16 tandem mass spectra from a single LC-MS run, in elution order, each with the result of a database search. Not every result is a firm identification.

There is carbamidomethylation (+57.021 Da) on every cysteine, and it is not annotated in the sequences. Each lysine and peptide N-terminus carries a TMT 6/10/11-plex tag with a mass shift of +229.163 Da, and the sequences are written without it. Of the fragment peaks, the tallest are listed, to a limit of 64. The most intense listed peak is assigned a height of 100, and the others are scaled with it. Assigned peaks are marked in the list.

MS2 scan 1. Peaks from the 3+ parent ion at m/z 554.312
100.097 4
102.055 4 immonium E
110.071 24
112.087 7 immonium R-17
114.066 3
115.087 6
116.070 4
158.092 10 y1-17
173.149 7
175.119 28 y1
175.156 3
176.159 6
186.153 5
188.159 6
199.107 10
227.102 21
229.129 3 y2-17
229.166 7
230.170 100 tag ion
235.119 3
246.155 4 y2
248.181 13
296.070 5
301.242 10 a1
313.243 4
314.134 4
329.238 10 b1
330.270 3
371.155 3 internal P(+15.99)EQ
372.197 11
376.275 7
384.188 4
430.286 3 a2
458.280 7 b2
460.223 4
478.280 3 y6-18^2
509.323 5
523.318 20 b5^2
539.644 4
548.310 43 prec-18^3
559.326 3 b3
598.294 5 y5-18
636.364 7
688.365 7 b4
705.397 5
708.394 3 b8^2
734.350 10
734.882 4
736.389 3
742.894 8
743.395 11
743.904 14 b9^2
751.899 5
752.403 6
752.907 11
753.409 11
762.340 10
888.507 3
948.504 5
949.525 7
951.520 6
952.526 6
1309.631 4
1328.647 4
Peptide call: VETEKP(+15.99)EQAR
Estimated probability: 50%
Other possibilities: anything else (50%)

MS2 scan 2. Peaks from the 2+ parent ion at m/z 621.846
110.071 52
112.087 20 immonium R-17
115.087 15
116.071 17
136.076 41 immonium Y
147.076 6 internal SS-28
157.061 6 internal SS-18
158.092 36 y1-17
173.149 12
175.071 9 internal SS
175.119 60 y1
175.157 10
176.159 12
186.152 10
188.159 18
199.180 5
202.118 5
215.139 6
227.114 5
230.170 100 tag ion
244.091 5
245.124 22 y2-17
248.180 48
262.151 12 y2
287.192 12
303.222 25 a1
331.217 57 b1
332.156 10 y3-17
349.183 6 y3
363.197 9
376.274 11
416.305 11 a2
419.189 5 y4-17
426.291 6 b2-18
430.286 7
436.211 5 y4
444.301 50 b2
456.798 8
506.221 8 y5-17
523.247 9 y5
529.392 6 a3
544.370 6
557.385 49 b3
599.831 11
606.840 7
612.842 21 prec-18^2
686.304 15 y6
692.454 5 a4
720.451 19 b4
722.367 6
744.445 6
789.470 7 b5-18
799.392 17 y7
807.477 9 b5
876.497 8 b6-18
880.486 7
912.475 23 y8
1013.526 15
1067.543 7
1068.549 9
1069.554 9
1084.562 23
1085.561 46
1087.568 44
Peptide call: TIIYSSSSR
Estimated probability: 99%

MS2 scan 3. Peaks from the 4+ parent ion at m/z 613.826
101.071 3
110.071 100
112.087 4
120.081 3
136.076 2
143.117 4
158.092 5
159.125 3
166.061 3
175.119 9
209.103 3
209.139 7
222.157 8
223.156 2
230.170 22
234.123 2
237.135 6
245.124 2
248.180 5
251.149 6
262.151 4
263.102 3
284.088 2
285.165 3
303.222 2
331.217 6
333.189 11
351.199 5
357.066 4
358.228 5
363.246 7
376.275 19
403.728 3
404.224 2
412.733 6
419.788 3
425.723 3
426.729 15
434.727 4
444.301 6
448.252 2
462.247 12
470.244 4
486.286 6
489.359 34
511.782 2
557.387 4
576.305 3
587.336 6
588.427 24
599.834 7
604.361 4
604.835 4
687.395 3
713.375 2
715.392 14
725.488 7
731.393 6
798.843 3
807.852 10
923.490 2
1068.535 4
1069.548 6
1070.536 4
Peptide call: unknown

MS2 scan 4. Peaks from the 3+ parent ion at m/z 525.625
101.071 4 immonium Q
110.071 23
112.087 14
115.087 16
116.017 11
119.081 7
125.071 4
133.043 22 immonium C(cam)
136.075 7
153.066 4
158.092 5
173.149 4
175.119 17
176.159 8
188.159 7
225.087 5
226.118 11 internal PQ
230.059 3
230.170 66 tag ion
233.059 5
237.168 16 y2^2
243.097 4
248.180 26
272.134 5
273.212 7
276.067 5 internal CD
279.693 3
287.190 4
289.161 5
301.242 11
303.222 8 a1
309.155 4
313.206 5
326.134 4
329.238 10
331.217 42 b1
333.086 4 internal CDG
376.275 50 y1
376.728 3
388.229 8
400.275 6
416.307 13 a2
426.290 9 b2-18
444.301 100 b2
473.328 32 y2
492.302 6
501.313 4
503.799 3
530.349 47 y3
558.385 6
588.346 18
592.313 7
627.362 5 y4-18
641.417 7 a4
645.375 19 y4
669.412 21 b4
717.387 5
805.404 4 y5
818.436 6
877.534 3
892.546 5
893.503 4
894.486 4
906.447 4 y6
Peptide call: TLPQTCDGPK
Estimated probability: 99%

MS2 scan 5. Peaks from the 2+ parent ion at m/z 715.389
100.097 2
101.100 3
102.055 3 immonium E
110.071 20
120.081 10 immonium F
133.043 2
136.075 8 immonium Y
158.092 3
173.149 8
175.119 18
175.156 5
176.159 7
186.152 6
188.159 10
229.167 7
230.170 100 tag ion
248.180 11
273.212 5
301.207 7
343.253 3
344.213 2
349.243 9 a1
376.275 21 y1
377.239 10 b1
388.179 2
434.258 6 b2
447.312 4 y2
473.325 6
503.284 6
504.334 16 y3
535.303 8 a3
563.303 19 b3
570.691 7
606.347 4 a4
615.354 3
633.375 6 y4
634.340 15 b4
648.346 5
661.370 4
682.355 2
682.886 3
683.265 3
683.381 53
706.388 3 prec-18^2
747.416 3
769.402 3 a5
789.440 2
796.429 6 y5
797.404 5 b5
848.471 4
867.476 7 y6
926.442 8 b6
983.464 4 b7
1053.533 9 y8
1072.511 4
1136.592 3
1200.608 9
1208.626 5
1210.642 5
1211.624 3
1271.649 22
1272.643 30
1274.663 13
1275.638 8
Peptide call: FGEAYEGAK
Estimated probability: 99%

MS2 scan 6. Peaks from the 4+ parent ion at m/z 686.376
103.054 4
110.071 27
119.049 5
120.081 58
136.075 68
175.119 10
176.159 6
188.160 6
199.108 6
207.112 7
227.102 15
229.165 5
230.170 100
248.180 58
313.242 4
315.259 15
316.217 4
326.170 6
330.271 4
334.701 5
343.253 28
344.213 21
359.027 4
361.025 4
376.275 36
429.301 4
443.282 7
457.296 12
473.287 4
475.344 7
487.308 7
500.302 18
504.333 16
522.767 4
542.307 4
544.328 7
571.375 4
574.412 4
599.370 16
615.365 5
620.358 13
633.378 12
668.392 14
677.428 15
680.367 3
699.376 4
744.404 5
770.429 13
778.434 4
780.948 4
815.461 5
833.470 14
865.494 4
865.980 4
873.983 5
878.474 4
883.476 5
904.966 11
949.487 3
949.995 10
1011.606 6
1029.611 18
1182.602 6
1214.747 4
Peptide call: unassigned

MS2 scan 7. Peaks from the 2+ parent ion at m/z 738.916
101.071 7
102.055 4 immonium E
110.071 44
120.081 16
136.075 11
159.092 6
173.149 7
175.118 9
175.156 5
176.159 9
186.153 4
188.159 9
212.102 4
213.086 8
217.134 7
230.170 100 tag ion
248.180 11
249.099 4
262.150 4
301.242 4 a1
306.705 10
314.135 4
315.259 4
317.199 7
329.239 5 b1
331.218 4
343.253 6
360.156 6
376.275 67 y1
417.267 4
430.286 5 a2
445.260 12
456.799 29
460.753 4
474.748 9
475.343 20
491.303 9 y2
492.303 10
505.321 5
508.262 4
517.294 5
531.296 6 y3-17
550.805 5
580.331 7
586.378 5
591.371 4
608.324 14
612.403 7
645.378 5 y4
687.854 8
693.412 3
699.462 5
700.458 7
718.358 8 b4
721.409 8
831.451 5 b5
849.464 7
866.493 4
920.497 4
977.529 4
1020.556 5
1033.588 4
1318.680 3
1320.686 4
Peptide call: VEMELPGDK picked at isotope +1
Estimated probability: 98%

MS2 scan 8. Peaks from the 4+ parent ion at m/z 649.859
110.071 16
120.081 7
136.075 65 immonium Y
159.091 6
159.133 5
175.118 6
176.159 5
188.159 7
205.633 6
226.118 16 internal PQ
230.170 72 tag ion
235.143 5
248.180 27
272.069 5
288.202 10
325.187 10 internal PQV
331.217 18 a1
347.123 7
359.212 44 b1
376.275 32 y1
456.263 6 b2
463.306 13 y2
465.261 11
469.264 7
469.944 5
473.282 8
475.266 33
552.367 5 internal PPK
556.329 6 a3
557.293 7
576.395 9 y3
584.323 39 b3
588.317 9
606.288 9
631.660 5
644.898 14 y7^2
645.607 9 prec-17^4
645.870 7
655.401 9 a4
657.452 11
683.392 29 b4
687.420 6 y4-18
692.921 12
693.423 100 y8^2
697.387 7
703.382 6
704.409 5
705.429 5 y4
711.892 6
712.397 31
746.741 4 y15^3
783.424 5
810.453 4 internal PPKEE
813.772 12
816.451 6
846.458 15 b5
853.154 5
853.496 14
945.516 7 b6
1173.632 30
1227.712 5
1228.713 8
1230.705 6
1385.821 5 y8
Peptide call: EPQVYVLDPPKEELSK plus a calcium ion in place of two protons (+37.947 Da), site not determined
Estimated probability: 90%

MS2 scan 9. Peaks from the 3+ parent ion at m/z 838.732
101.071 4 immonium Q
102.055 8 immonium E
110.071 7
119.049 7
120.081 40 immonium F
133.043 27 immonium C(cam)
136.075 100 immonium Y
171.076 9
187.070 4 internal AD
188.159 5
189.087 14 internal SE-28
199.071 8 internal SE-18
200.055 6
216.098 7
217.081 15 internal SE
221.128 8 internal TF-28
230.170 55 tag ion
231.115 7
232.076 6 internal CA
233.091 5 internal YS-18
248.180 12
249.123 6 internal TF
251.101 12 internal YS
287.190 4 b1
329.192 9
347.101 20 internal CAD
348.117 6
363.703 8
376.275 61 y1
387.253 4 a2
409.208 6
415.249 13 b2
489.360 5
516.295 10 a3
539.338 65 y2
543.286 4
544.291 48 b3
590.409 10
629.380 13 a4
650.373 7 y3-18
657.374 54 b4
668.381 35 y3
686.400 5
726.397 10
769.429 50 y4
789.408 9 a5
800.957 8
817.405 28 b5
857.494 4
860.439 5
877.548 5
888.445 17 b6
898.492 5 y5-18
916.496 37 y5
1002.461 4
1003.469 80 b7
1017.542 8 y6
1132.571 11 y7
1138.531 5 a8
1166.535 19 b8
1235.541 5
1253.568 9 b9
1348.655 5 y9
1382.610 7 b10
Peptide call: GQELCADYSEN(+0.98)TFTEYK
Estimated probability: 85%
Other possibilities: GQELCADYSENTFTEYK picked at isotope +1 (15%)
The extra dalton could be deamidation or an isotope peak.

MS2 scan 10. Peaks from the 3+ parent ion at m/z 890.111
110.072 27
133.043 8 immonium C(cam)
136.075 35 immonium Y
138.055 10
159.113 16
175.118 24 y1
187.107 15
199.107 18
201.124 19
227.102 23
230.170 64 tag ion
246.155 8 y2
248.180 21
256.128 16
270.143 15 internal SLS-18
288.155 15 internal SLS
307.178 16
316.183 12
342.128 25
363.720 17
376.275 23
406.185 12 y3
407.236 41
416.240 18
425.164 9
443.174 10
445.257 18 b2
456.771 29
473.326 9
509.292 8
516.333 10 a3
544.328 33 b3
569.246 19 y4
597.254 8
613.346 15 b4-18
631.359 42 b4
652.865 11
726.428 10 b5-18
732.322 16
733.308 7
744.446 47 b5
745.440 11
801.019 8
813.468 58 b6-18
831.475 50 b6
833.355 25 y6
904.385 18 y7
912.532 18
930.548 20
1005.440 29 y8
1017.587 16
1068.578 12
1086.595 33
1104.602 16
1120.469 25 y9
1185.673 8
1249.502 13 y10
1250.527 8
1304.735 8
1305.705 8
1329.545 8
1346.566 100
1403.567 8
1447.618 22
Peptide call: SQVSLSLSSVTTEDTATYYCAR
Estimated probability: 90%

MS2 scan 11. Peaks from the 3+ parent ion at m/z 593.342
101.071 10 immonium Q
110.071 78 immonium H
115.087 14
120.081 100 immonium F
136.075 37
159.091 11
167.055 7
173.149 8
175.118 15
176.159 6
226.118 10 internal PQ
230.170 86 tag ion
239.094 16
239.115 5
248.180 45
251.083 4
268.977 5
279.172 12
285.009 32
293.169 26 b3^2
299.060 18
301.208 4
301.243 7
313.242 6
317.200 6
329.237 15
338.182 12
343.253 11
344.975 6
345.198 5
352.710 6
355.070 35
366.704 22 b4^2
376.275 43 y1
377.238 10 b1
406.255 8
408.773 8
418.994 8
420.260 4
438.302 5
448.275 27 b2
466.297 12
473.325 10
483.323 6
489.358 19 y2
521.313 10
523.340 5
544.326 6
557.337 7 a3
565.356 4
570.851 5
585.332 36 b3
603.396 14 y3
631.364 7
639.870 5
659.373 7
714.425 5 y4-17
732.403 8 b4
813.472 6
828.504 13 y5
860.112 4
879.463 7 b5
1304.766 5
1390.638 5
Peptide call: FAHFFAPQNLK
Estimated probability: 99%

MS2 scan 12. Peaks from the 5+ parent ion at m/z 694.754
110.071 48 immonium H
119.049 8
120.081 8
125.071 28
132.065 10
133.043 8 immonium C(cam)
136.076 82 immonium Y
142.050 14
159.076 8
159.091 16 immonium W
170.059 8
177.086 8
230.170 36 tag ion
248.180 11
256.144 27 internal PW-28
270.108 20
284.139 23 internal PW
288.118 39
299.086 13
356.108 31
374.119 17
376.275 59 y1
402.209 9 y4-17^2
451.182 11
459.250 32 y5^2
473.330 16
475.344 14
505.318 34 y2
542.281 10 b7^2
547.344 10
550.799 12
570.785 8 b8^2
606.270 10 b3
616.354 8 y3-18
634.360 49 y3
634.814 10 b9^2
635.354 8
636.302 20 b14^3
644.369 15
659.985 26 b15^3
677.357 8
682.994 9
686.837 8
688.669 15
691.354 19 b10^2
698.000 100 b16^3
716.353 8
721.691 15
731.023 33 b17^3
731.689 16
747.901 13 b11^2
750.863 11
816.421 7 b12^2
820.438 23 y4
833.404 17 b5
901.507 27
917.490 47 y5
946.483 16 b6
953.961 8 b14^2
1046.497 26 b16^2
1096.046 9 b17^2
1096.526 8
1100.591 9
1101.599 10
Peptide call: SCEINIHGQILHCDANVYVVPWEEK picked at isotope +1
Estimated probability: 95%

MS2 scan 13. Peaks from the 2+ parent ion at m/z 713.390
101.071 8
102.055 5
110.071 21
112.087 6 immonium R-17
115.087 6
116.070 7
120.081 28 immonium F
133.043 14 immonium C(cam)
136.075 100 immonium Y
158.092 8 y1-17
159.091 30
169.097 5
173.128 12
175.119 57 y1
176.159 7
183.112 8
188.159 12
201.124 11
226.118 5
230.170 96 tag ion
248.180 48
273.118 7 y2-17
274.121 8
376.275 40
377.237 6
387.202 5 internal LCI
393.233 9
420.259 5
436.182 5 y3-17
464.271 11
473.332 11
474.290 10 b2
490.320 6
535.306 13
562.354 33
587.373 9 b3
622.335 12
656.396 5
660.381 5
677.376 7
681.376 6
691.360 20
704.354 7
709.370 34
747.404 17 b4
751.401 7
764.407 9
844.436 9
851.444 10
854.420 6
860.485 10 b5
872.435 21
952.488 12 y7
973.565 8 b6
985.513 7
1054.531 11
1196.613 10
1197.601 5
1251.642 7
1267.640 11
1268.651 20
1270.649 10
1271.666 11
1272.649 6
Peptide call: PFLCILYDR
Estimated probability: 99%

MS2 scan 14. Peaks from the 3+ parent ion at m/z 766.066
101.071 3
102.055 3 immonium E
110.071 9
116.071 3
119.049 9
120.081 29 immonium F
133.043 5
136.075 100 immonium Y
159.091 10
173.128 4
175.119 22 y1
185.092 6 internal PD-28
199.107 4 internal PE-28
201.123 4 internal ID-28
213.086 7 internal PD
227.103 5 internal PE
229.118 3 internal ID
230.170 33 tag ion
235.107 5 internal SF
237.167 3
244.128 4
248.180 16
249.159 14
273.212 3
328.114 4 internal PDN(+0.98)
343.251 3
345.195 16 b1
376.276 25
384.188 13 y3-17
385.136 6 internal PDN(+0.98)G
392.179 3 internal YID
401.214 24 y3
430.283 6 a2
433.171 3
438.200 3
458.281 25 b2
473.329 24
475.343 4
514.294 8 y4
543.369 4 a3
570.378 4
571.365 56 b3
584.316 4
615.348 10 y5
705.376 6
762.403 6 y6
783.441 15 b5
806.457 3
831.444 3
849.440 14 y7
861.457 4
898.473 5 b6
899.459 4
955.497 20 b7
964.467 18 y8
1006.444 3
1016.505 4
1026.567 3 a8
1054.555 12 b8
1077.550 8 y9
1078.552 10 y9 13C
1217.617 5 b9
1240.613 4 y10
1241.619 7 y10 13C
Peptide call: DLLPDN(+0.98)GVYIDSFTLPER picked at isotope +2
Estimated probability: 90%

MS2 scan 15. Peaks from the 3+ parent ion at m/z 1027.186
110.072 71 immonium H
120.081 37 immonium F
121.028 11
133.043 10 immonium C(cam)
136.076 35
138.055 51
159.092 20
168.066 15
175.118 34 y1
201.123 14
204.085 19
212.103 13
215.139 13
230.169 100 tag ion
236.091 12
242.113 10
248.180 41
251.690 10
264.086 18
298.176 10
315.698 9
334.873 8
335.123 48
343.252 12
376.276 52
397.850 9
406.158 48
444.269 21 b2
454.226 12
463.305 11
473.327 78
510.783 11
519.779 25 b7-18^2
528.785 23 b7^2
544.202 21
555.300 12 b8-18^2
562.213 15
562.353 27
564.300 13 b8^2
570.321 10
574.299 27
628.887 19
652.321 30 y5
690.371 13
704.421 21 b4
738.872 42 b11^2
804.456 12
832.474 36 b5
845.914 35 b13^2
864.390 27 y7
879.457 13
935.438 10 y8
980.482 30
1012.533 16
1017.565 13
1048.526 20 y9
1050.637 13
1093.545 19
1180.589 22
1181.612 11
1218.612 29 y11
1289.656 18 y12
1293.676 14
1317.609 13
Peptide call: VDIFQHSAFSDVDVAGIIAPDAFVCR picked at isotope +1
Estimated probability: 99%

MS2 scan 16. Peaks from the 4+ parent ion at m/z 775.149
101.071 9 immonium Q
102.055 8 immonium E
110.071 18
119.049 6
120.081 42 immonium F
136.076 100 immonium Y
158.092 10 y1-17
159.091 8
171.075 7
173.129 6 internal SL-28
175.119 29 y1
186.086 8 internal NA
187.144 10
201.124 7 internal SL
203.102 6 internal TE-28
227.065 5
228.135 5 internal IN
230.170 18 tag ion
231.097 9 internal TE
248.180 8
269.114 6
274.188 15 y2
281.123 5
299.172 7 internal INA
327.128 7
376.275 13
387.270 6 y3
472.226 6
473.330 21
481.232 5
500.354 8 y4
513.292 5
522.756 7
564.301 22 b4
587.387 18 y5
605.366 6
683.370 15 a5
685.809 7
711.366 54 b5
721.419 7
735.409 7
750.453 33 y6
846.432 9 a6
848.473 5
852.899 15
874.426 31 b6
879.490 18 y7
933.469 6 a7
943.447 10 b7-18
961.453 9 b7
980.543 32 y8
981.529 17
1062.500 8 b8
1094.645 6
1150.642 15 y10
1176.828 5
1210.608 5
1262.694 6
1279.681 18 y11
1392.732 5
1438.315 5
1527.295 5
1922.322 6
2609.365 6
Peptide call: YGGGFYSTQDTINAIEGLTEYSLLVR picked at isotope +1
Estimated probability: 98%

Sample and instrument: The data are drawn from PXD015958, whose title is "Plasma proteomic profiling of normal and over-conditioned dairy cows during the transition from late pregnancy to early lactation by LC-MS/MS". This sample is of Bos taurus origin. The study asks how the plasma proteome of dairy cows changes during the transition from late pregnancy to early lactation, and whether it differs between over-conditioned (high body condition score) and normal cows. Plasma from 5 cows per group at days -49, +7 and +21 relative to calving was measured by TMT 10plex quantitative proteomics, with a pooled internal standard in each plex. Conditions of this sample: strain: Holstein; material: blood plasma. Protease used: trypsin. The mass spectrometer was Q Exactive Plus.